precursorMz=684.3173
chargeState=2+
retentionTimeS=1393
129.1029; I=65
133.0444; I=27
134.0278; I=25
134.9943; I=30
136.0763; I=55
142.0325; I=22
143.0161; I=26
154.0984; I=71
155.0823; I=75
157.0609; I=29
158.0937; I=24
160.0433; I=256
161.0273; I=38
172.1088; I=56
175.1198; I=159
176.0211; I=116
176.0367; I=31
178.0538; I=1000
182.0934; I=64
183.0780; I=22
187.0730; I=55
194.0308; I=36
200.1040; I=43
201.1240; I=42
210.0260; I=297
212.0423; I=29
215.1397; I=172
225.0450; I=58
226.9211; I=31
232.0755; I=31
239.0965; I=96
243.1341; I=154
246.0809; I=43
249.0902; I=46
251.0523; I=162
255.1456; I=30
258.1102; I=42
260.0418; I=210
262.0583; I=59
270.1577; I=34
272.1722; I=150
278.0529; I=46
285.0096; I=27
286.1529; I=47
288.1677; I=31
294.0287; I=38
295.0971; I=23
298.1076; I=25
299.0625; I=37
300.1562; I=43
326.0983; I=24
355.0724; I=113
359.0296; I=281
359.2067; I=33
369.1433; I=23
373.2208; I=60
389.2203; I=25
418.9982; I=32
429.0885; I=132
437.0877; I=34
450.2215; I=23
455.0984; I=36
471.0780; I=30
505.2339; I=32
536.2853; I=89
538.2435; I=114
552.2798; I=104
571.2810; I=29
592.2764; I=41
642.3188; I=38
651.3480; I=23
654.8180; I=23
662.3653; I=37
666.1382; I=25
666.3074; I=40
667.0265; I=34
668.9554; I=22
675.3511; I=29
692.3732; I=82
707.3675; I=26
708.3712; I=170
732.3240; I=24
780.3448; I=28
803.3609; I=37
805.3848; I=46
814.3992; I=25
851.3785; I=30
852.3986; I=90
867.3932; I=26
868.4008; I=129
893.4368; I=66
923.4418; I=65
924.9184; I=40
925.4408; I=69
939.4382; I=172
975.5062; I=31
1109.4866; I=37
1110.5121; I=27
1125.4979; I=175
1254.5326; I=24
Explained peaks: -
Interpretation: no confident match
Measured neutral mass: 1366.620 Da

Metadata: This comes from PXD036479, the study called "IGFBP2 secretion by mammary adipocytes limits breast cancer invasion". The material is from Homo sapiens. The sample: material: conditioned medium; extract: GFP-trap immunoprecipitation after DTBP cross-linking. The proteins had been digested by trypsin. Recorded with HCD fragmentation (instrument: Q Exactive HF).